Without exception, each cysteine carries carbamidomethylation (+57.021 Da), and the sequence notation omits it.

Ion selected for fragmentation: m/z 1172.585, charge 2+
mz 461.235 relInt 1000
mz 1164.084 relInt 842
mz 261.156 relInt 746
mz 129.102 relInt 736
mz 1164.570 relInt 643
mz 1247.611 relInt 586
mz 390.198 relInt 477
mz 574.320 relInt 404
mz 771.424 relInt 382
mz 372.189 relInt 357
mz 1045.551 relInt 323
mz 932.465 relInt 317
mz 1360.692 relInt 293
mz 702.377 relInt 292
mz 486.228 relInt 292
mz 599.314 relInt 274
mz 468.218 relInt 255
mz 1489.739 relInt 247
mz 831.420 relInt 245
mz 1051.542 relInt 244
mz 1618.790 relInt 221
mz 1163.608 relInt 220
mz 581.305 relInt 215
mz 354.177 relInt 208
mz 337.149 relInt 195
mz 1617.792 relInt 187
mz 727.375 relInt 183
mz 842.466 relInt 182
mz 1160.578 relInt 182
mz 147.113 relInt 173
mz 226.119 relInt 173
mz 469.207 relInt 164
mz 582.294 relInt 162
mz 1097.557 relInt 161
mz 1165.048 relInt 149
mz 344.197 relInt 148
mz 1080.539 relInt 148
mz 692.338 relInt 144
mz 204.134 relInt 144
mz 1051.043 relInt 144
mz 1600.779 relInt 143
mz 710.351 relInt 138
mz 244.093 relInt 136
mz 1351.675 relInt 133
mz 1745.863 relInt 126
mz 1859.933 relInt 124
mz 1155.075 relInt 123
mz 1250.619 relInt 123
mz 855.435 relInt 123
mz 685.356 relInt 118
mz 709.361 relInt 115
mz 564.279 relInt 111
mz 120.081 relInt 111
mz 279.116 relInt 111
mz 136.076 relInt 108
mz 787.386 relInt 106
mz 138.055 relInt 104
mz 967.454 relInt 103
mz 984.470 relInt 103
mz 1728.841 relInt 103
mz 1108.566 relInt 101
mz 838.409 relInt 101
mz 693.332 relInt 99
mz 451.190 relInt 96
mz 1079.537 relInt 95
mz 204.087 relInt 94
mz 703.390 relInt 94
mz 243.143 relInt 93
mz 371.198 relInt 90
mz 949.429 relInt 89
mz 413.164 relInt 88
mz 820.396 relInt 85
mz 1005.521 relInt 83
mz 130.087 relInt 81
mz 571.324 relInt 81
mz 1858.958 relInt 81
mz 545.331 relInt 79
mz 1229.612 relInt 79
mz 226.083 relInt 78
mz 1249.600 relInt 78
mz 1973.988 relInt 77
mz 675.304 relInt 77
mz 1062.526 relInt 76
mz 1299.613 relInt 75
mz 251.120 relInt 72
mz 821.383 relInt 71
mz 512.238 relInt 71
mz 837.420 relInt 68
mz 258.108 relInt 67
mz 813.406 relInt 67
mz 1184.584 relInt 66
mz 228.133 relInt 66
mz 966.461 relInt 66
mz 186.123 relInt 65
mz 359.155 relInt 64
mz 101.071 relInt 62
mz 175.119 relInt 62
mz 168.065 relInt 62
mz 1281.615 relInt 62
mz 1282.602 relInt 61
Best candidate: ENKNLQQEISDLTEQIAEGGK [99%]
Mods: none; Share of listed intensity explained: 67%; Backbone bonds with an ion: 19 of 20; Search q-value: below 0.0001; Neutral mass: 2343.155 Da; Order not fixed by the main ion series: E1-N2
Fragment ions: 101.07 (imm Q) | 129.10 (y1-H2O) | 130.09 (y1-NH3) | 147.11 (y1) | 186.12 (y2-H2O) | 204.13 (y2) | 226.08 (b2-H2O) | 228.13 (internal-NL) | 243.14 (y3-H2O) | 244.09 (b2) | 258.11 (internal-QE) | 261.16 (y3) | 344.20 (a3) | 354.18 (b3-H2O) | 359.16 (internal-TEQ) | 372.19 (b3) | 390.20 (y4) | 461.24 (y5) | 468.22 (b4-H2O) | 469.21 (b4-NH3) | 486.23 (b4) | 574.32 (y6) | 581.31 (b5-H2O) | 582.29 (b5-NH3) | 599.31 (b5) | 685.36 (y7-NH3) | 702.38 (y7) | 709.36 (b6-H2O) | 710.35 (b6-NH3) | 727.38 (b6) | 813.41 (y8-H2O) | 831.42 (y8) | 837.42 (b7-H2O) | 838.41 (b7-NH3) | 855.44 (b7) | 932.47 (y9) | 966.46 (b8-H2O) | 967.45 (b8-NH3) | 984.47 (b8) | 1045.55 (y10) | 1051.04 (y19²⁺) | 1051.54 (y19²⁺ isotope) | 1079.54 (b9-H2O) | 1080.54 (b9-NH3) | 1097.56 (b9) | 1160.58 (y11) | 1184.58 (b10) | 1247.61 (y12) | 1281.62 (b11-H2O) | 1282.60 (b11-NH3) | 1299.61 (b11) | 1360.69 (y13) | 1489.74 (y14) | 1600.78 (y15-NH3) | 1617.79 (y15) | 1618.79 (y15 isotope) | 1728.84 (y16-NH3) | 1745.86 (y16)

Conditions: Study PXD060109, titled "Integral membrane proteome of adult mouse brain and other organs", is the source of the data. Sample species: Mus musculus. The sample: genotype: wild type; material: skeletal muscle; extract: integral membrane fraction (carbonate-extracted); time: adult. The sample was digested using trypsin.